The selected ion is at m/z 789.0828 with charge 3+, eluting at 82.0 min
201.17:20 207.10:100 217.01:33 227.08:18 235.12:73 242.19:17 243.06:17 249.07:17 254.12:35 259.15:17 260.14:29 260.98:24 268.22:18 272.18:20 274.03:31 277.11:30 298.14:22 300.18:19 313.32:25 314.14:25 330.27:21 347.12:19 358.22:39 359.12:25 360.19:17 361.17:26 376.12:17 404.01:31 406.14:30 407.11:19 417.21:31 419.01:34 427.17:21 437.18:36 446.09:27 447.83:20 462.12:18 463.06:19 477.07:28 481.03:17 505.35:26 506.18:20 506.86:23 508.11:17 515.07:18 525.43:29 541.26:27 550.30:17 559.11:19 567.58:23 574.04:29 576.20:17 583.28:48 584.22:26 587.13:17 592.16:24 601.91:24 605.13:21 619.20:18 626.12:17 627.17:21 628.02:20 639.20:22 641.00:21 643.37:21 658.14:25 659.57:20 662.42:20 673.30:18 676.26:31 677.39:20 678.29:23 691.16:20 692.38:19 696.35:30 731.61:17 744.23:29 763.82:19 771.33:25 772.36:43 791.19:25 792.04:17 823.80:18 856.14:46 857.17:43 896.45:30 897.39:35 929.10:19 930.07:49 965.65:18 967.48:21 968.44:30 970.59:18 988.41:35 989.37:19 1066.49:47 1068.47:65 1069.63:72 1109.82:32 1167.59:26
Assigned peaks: {"260.14": "y2", "446.09": "y4", "583.28": "y5", "696.35": "y6", "896.45": "y8", "967.48": "y9", "1068.47": "y10", "1167.59": "y11", "856.14": "y16 2+", "1066.49": "y20 2+", "235.12": "b2", "437.18": "b4", "508.11": "b5", "217.01": "b2-H2O", "207.10": "a2", "419.01": "y12 3+ or b4-H2O", "1109.82": "y21 2+ or b21 2+"}
Best candidate: FSSDAFEEVVSVTASILHSVLK
Confidence: 0.99
Close rivals: nothing close
Chemical formula: C107H169N25O35 | Theoretical neutral mass: 2364.2213 Da | Protein: Uncharacterized protein YeaD (yeaD, P94475) | Protein positions: 251-272 | Stretches of unproven order: F1-S2, S3-D4, E7-S11, S15-I16, S19-V20, L21-K22

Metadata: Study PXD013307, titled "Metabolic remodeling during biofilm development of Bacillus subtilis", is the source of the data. Organism of origin: Bacillus subtilis subsp. subtilis NCIB 3610 = ATCC 6051 = DSM 10. Cell pellets lysed in 6 M guanidine HCl with heating, methanol precipitation, reduction/alkylation (TCEP/CAA) in urea, overnight trypsin digestion, Strata-X desalting; peptides analysed by nanoLC-MS/MS on Orbitrap instruments. Experimental condition: strain: NCIB 3610; material: pellicle biofilm cells; time: 28 h. The proteins had been digested by trypsin. The experiment used HCD for fragmentation. MS2 resolution: low (0.5 m/z tolerance).